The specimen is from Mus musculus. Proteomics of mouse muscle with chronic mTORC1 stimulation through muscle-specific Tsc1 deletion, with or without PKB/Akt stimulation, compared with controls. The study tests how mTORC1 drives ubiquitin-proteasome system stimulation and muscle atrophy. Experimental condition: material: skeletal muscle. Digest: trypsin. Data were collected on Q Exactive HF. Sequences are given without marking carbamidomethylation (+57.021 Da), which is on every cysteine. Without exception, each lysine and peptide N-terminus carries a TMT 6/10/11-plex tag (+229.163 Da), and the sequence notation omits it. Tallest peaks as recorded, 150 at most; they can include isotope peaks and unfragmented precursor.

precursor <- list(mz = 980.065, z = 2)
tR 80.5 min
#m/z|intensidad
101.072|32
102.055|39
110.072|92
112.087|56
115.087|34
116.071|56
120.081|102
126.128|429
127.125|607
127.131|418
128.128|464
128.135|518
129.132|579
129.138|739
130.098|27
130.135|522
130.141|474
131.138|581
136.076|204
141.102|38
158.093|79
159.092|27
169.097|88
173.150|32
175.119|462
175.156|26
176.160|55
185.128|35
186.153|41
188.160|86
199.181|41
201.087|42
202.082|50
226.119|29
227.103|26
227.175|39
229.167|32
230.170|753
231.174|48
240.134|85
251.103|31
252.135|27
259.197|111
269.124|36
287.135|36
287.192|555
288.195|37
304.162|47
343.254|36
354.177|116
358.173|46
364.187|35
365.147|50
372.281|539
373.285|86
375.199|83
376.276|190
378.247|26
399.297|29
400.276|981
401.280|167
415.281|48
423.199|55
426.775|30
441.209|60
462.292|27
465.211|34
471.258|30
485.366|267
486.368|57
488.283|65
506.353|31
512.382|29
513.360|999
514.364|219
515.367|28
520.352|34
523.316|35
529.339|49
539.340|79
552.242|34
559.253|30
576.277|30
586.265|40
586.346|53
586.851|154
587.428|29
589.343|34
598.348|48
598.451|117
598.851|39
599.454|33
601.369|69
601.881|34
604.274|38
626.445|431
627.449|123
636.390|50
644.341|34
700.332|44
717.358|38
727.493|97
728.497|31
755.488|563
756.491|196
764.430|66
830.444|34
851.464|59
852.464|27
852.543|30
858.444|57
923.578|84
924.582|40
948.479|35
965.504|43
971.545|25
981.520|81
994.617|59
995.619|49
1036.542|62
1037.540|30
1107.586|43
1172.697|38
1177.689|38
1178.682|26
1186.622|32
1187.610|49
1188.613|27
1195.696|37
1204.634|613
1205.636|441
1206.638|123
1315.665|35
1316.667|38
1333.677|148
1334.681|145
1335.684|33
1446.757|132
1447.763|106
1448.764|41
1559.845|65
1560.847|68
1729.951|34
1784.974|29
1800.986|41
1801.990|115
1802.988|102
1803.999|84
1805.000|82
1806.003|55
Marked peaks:
y1	175.12
y2	304.16
y3	375.20
y4	488.28
y5	601.37
y6	764.43
y7	851.46
y8	965.50
y9	1036.54
y10	1107.59
y11	1204.63
y12	1333.68
y13	1446.76
y14	1559.85
b1	287.19
b2	400.28
b3	513.36
b4	626.45
b5	755.49
b6	852.54
b7	923.58
b8	994.62
b10	1195.70
y1-NH3	158.09
y2-NH3	287.14
y3-NH3	358.17
y4-NH3	471.26
y8-NH3	948.48
y11-H2O	1186.62
y11-NH3	1187.61
y12-H2O	1315.67
b10-H2O	1177.69
a1	259.20
a2	372.28
a3	485.37
a4	598.45
a5	727.49
precursor-NH3 2+	971.55
int(PA-CO)	141.10
int(PA)	169.10
int(LA)	185.13
int(LL-CO)	199.18
int(AE)	201.09
int(NS)	202.08
int(EP)	227.10
int(LL)	227.18
int(PAA)	240.13
int(SY)	251.10
int(PAAN)	354.18
int(SYL)	364.19
int(NSY)	365.15
int(PAANS)	441.21
int(PAANSY)	604.27
immonium E	102.06
immonium R-NH3	112.09
immonium Y	136.08
tag ion	230.17
reporter ion	126.13
reporter ion	127.13
reporter ion	127.13
reporter ion	128.13
reporter ion	128.14
reporter ion	129.13
reporter ion	129.14
reporter ion	130.14
reporter ion	130.14
reporter ion	131.14
tag ion isotope	231.17
b1 isotope	288.20
a2 isotope	373.29
b2 isotope	401.28
a3 isotope	486.37
b3 isotope	514.36
b3 2nd isotope	515.37
a4 isotope	599.45
b4 isotope	627.45
a5 isotope	728.50
b5 isotope	756.49
y7 isotope	852.46
b7 isotope	924.58
b8 isotope	995.62
y9 isotope	1037.54
b10-H2O isotope	1178.68
y11-NH3 isotope	1188.61
y11 isotope	1205.64
y11 2nd isotope	1206.64
y12-H2O isotope	1316.67
y12 isotope	1334.68
y12 2nd isotope	1335.68
y13 isotope	1447.76
y13 2nd isotope	1448.76
y14 isotope	1560.85
Proposed peptides:
1. GLLIEPAANSYLLAER | 0.99
Mods: only the fixed ones | Explained intensity: 85% | Cleavages seen: 15 of 15 | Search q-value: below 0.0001 | Protein match: Protein-glutamine gamma-glutamyltransferase 2 (Tgm2, P21981) | Location: 564-579 | Residues whose order the peaks leave open: none